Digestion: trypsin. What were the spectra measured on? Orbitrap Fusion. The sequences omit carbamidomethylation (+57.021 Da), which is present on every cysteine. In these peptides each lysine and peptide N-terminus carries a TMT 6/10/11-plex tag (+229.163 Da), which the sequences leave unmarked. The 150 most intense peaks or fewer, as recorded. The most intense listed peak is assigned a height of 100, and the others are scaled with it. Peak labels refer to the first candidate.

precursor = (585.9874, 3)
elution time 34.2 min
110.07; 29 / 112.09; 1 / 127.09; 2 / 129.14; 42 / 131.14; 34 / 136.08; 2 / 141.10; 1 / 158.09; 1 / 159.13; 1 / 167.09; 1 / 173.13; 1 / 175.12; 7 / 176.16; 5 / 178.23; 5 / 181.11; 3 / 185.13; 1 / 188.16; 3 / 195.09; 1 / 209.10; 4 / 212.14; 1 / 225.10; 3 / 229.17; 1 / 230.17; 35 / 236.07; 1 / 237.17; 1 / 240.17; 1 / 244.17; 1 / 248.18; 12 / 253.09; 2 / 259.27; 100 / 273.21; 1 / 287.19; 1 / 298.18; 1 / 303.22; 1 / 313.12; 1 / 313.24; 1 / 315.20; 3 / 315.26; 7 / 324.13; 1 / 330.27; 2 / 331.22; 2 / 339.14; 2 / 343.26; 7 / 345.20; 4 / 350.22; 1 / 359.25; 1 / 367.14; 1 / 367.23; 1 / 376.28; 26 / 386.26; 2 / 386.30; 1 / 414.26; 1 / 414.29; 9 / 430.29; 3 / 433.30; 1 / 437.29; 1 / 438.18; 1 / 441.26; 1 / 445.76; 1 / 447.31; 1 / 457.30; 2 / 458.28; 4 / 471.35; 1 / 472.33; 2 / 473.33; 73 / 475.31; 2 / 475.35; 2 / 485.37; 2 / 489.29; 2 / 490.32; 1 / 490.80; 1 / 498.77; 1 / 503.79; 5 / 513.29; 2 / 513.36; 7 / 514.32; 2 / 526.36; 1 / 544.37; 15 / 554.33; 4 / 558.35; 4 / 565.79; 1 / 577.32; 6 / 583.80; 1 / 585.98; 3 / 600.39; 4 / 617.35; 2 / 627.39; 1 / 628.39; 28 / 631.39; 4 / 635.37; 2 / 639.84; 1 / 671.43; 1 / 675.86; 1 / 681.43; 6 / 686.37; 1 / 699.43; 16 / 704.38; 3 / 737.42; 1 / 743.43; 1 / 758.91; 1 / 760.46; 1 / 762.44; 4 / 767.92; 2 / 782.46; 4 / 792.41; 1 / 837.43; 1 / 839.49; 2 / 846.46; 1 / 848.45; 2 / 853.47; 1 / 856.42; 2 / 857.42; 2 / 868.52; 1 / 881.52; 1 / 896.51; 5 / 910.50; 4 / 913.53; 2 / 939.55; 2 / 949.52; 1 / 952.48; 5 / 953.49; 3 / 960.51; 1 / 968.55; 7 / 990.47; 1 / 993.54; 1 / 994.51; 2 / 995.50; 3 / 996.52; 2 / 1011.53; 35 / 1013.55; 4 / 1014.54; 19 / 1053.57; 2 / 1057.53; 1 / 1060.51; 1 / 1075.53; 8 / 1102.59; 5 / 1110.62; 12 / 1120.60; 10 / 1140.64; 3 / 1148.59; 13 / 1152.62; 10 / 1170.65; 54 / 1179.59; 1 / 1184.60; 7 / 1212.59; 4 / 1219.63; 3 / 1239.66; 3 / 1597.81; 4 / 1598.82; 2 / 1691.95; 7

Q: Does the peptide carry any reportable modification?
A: Yes, it bears oxidation on M6.

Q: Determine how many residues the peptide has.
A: Residue count: 13.

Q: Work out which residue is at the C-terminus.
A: It is lysine (K).

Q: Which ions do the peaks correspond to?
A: 376.28: y1, 473.33: y2, 237.17: y2++, 544.37: y3, 681.43: y4, 853.47: y6, 910.50: y7, 1057.53: y8, 343.26: b1, 414.29: b2, 513.36: b3, 628.39: b4, 699.43: b5, 846.46: b6, 960.51: b8, 1075.53: b9, 1212.59: b10, 359.25: y1-NH3, 526.36: y3-H2O, 993.54: y8-CH4SO, 1179.59: y10-CH4SO, 782.46: b6-CH4SO, 839.49: b7-CH4SO, 896.51: b8-CH4SO, 1011.53: b9-CH4SO, 1148.59: b10-CH4SO, 1219.63: b11-CH4SO, 315.26: a1, 386.30: a2, 485.37: a3, 600.39: a4, 671.43: a5, 1184.60: a10, 585.98: precursor+++, 324.13: DHA internal, 367.14: GGDH internal, 110.07: H immonium, 230.17: intact tag, 129.14: reporter, 131.14: reporter

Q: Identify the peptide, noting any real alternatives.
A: {"IAVDAM[Oxidation]GGDHAPK": "99%"}

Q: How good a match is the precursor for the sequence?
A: The calculated m/z is 585.9870, so the error is +0.7 ppm.

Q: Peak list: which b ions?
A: b1, b2, b3, b4, b5, b6, b8, b9 and b10.